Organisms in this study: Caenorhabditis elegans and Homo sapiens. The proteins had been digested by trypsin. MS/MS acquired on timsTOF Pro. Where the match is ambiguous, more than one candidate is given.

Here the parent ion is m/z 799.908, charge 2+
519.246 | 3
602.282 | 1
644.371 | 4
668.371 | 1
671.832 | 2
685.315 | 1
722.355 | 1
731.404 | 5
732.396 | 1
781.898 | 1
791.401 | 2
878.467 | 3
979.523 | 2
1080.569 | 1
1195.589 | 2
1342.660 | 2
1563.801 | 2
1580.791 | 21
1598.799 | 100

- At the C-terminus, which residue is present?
  K, that is, lysine.

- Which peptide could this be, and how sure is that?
  (ac)-LTFDTTFSPNTGKK [0.85]

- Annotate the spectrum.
  y6 644.371; y7 731.404; y8 878.467; y9 979.523; y10 1080.569; y11 1195.589; y12 1342.660; y12(2+) 671.832; y13(2+) 722.355; b4 519.246; b5-H2O 602.282; p-NH3(2+) 791.401; p 1598.799